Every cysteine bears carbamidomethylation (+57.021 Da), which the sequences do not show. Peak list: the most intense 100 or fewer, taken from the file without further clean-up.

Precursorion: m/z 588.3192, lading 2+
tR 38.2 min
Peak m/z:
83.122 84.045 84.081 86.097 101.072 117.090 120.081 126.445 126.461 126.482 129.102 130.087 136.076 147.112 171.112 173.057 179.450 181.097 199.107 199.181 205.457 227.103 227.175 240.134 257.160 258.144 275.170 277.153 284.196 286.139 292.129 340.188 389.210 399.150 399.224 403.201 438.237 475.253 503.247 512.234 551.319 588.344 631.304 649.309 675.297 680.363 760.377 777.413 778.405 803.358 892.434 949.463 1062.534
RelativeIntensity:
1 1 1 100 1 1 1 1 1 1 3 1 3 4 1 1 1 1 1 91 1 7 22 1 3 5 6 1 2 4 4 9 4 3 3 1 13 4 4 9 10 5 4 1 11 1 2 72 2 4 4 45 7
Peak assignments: y1+ 147.112, y2+ 275.170, y3+ 438.237, y4+ 551.319, y5+ 680.363, y6+ 777.413, y6++ 389.210, y7+ 892.434, y8+ 949.463, y9+ 1062.534, b2+ 227.175, b3+ 284.196, b4+ 399.224, y1-H2O+ 129.102, y1-NH3+ 130.087, y2-H2O+ 257.160, y2-NH3+ 258.144, y6-NH3+ 760.377, a2+ 199.181, IG internal 171.112, GD internal 173.057, PE-CO internal 199.107, PE internal 227.103, LY internal 277.153, IGD internal 286.139, YQ internal 292.129, PEL internal 340.188, GDPE internal 399.150, PELY internal 503.247, PELYQ internal 631.304, Imm-E-H2O 84.045, Imm-K-NH3 84.081, Imm-L/I 86.097, Imm-Q 101.072, Imm-Y 136.076
Sequences that fit:
1. IIGDPELYQK (firm)
PTMs: none | Formula: C54H86N12O17 | Theoretical neutral mass: 1174.6234 Da | Precursor error: +0.4 ppm | Cleavages seen: 9 of 9 | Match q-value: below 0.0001 | Organism: Sordaria macrospora | Precursor neutral mass: 1174.624 Da

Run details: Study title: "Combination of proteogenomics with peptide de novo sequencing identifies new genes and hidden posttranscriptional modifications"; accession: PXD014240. The origin of the sample is Sordaria macrospora. Sample conditions: strain: R19027 (wild type); genotype: wild type; genome: PRJNA391581; material: mycelium; time: 7 days; medium: BMM liquid medium; method: trypsin digestion, pH 8. Cleaved with trypsin.